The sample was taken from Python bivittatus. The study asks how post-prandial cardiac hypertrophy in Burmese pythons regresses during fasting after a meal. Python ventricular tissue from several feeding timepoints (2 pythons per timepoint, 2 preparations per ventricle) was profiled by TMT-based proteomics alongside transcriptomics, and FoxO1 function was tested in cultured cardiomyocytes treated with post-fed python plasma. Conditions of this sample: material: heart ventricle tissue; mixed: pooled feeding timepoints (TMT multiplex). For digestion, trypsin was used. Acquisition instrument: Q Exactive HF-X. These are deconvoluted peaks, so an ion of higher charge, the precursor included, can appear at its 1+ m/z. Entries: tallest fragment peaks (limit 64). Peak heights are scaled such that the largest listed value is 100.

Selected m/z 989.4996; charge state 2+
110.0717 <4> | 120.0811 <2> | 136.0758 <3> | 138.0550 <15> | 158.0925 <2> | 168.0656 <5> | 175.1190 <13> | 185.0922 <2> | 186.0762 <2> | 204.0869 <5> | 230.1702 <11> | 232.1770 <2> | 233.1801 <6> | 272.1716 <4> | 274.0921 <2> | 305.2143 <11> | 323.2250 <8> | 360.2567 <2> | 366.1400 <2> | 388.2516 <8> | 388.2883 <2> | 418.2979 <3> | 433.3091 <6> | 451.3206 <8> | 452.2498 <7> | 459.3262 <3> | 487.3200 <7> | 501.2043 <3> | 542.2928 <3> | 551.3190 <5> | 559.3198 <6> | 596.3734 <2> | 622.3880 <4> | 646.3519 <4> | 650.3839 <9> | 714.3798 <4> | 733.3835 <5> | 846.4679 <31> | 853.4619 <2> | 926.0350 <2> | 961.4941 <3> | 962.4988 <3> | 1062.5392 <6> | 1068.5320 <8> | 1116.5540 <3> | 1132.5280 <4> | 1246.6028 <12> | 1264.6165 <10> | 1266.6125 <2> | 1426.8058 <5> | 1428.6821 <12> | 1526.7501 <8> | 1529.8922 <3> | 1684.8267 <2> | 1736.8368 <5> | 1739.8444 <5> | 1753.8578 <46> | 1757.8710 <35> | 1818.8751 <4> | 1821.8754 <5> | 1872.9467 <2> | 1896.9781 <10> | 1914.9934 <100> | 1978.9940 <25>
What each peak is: Y immonium 136.0758; y1-NH3 158.0925; y1 175.1190; intact tag 305.2143; b1 452.2498; b2-CH4SO 487.3200; y5-NH3 542.2928; b2 551.3190; y5 559.3198; y6 646.3519; b3-CH4SO 650.3839; b3 714.3798; y7 733.3835; y8 846.4679; y9 961.4941; y10 1062.5392; b6-CH4SO 1068.5320; b6 1132.5280; y11-H2O 1246.6028; y11 1264.6165; y13 1526.7501
Likeliest peptide: [TMTpro]-M[Oxidation]VYW[Oxidation]TDISSPSISR
Estimated confidence: probable
Competing matches: none
Modifications: a TMTpro tag on the N-terminus, oxidation on M1 and oxidation on W4 | Theoretical neutral mass: 1976.9838 Da | Mass error: +0.4 ppm | Intensity explained: 29% | Bonds covered: 10 of 13 | Protein: Nidogen-1 (NID1, A0A9F2R418) | Neutral mass: 1976.985 Da | Order not fixed by the main ion series: P10-S13